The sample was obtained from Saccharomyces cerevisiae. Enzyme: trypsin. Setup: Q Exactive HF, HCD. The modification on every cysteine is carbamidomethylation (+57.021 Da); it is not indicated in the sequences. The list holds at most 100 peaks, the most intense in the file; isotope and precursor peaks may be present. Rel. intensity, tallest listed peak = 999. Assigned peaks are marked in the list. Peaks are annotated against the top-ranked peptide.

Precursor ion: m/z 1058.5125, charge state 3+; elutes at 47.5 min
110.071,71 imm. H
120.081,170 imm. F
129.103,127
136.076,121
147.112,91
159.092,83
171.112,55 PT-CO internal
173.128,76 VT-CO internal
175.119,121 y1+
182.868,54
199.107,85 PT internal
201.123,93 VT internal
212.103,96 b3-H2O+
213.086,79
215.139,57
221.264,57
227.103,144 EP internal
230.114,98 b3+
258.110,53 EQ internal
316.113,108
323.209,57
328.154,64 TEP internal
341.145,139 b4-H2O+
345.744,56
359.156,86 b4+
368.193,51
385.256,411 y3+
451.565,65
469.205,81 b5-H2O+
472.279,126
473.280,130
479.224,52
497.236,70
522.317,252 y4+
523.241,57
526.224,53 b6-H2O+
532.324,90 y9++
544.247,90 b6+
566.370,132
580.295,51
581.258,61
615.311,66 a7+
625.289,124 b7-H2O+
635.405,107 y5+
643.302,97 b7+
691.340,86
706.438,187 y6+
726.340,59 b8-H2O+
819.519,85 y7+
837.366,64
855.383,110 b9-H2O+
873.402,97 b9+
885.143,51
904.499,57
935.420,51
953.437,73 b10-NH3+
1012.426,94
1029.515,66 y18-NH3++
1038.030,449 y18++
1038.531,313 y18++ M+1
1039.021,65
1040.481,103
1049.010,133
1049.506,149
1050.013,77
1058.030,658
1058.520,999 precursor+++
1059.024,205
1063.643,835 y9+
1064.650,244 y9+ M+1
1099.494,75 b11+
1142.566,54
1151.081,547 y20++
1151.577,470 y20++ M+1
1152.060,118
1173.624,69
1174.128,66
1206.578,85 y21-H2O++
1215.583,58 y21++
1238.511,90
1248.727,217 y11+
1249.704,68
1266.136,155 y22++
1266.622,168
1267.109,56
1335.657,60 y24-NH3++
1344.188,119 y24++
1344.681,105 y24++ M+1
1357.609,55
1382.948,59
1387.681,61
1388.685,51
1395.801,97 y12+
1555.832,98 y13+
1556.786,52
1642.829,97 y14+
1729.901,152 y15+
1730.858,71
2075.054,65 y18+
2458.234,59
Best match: AGTEQGVTEPEPTFSSCFGQPFLALHPIR, firm
Molecular formula: C142H213N37O44S
Explained intensity: 65%
Cleavages seen: 20 of 28
Protein match: Phosphoenolpyruvate carboxykinase (ATP) (PCK1, P10963)
Taxon: Saccharomyces cerevisiae
Cleavage: one end was not made by the enzyme
Order not fixed by the main ion series: A1-T3, P10-E11, P12-F14, G19-Q20, P21-F22, P27-I28